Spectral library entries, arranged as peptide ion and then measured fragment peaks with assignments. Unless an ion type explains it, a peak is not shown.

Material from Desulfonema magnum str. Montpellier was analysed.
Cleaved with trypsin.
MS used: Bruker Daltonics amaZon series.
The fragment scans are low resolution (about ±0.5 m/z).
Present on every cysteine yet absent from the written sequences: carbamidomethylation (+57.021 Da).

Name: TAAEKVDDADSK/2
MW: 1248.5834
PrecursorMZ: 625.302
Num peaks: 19
234.0 78 y2
244.2 11 b3
349.2 13 y3
402.2 7 y4-H2O
420.2 40 y4
535.4 29 y5
539.3 45 y10^2
616.3 100 p-H2O^2
650.2 5 y6
715.4 17 b7
830.4 64 b8
877.5 17 y8
998.6 7 b10-H2O
1006.6 8 y9
1016.5 56 b10
1017.5 31 b10 isotope
1103.4 7 b11
1104.3 5 b11 isotope
1130.6 7 y11-H2O
Chance of being right: 0.99

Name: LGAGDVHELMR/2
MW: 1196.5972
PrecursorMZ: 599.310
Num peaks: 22
175.1 9 y1
299.4 3 b4
306.1 8 y2
343.2 5 y5^2
392.8 19 y6^2
401.4 5 y3-H2O
414.3 14 b5
419.4 12 y3
548.2 59 y4
590.3 62 p-H2O^2
632.5 4 b7-H2O
650.3 13 b7
685.4 90 y5
779.3 18 b8
784.5 51 y6
874.6 4 b9-H2O
892.4 6 b9
956.5 100 y8
1010.6 12 y9-NH3
1023.6 27 b10
1027.6 73 y9
1084.6 87 y10
Chance of being right: 0.99

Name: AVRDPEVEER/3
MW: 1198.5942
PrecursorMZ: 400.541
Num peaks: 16
266.6 36 y4^2
270.2 5 b5^2
304.2 11 y2
325.6 13 b6-H2O^2
334.7 56 b6^2
370.6 10 y6-H2O^2
379.7 100 y6^2
384.2 49 b7^2
394.8 30 p-H2O^3
416.2 2 y3-NH3
433.2 36 y3
442.3 55 b4
515.3 14 y8^2 or y4-NH3
532.3 30 y4
668.4 25 b6
896.4 15 b8
Chance of being right: 0.99